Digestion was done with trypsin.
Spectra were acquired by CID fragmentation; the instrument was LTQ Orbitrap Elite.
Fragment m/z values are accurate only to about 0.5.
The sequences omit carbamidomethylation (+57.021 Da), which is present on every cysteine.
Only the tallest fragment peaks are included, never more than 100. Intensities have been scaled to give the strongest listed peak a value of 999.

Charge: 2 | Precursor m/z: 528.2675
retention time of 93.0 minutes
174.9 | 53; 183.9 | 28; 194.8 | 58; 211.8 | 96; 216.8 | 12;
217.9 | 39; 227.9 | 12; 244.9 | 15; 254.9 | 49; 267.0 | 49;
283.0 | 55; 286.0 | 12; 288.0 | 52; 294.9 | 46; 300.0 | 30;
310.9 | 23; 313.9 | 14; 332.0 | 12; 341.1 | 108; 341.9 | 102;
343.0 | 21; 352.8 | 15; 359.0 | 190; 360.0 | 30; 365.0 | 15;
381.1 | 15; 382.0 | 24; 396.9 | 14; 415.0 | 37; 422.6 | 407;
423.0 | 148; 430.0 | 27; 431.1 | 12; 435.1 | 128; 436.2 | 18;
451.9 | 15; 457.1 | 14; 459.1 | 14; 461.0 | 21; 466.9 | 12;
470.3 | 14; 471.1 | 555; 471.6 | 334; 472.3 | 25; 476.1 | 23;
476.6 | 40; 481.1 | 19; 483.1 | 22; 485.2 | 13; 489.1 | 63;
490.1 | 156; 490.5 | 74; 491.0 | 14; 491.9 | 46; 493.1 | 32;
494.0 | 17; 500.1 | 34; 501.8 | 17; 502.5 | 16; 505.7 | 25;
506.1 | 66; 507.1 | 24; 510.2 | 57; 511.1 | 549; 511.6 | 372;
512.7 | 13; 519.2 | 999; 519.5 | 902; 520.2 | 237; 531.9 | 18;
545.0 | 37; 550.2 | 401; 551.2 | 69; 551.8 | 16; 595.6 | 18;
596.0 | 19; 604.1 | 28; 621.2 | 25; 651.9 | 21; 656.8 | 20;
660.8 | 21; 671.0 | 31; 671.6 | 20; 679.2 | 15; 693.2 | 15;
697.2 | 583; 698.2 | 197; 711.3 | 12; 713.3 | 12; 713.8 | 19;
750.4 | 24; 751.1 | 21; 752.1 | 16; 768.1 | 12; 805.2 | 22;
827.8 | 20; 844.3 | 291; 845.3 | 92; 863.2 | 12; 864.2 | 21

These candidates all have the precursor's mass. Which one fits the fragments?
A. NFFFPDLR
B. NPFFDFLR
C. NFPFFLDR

B fits best. Matching b and y ions: 5 for A, 13 for B and 6 for C.

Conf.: 0.99
Peak identities: 174.9 y_1 | 183.9 a_2 | 211.8 b_2 | 288.0 y_2 | 341.1 b_3-H2O | 359.0 b_3 | 360.0 b_3+i | 422.6 y_6(2+) | 435.1 y_3 | 436.2 y_3+i | 471.1 y_7(2+) | 489.1 b_4-NH3 | 506.1 b_4 | 507.1 b_4+i | 519.2 p-H2O(2+) | 550.2 y_4 | 551.2 y_4+i | 604.1 b_5-NH3 | 621.2 b_5 | 697.2 y_5 | 698.2 y_5+i | 844.3 y_6 | 845.3 y_6+i | 864.2 b_7-NH3